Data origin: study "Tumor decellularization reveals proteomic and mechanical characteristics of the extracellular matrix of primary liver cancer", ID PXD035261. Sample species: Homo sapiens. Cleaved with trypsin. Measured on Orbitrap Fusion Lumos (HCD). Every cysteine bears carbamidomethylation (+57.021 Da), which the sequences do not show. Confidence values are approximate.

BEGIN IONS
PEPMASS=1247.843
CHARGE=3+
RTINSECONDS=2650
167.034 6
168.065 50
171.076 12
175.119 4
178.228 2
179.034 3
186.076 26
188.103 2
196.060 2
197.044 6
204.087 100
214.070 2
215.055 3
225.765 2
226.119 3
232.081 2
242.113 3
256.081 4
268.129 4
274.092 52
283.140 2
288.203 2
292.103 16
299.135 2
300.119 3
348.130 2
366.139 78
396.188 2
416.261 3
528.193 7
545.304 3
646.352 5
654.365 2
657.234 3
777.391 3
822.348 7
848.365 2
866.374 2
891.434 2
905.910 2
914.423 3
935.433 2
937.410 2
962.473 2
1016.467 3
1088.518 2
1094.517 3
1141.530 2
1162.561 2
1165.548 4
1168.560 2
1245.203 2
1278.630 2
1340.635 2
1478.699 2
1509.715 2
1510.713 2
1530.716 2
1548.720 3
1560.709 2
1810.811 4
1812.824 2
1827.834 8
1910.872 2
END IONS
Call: not identified
Observed mass: 3740.507 Da